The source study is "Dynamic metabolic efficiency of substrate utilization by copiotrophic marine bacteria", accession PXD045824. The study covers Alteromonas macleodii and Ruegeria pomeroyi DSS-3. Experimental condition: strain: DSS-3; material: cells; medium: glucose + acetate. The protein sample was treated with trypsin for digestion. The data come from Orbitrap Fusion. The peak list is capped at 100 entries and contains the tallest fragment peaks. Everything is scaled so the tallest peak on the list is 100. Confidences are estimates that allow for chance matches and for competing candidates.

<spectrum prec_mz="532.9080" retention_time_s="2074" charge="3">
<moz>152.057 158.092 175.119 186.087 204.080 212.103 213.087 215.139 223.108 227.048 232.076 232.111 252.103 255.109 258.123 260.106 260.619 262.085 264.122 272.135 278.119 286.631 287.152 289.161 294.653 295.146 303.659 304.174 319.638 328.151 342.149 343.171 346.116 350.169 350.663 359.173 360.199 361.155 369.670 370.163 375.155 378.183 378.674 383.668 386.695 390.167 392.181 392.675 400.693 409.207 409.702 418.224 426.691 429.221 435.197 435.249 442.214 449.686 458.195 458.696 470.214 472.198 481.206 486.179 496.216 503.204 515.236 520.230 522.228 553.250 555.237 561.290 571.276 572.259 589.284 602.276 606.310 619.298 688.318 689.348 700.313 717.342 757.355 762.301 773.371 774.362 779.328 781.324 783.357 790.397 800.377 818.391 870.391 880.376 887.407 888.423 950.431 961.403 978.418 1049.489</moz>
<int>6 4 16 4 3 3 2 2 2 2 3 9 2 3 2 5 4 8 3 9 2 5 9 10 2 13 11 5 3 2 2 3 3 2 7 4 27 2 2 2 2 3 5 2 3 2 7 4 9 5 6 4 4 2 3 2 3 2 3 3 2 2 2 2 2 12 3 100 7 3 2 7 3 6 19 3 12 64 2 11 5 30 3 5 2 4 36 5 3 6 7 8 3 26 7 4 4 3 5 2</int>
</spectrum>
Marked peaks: y_1-17 at 158.092, y_1 at 175.119, int. GQ at 186.087, int. C[Carbamidomethyl]A-28 at 204.080, int. C[Carbamidomethyl]A at 232.076, int. C[Carbamidomethyl]V-28 at 232.111, y_4-17(2+) at 252.103, b_4-17(2+) at 258.123, int. C[Carbamidomethyl]V at 260.106, y_4(2+) at 260.619, int. TC[Carbamidomethyl] at 262.085, y_2-17 at 272.135, b_5-17(2+) at 286.631, b_2-17 at 287.152, y_2 at 289.161, b_5(2+) at 295.146, b_2 at 304.174, y_3-17 at 343.171, int. C[Carbamidomethyl]AN at 346.116, b_6-18(2+) at 350.169, b_6-17(2+) at 350.663, b_6(2+) at 359.173, y_3 at 360.199, int. TC[Carbamidomethyl]V at 361.155, y_6(2+) at 390.167, b_7-18(2+) at 400.693, b_7(2+) at 409.702, b_3 at 418.224, int. RNNG at 442.214, b_8-17(2+) at 481.206, y_4-17 at 503.204, b_4-17 at 515.236, y_4 at 520.230, a_5 at 561.290, b_5-18 at 571.276, b_5-17 at 572.259, b_5 at 589.284, y_5-17 at 602.276, y_5 at 619.298, a_6 at 689.348, b_6-17 at 700.313, b_6 at 717.342, y_6-17 at 762.301, y_6 at 779.328, a_7 at 790.397, b_7-18 at 800.377, b_7 at 818.391, y_7 at 880.376, a_8 at 950.431, b_8 at 978.418
Peptide: FRNNGQTC[Carbamidomethyl]VC[Carbamidomethyl]ANR, 99%
PTMs: carbamidomethylation on C8 and carbamidomethylation on C10
Bonds covered: 10 of 12
Observed mass: 1595.702 Da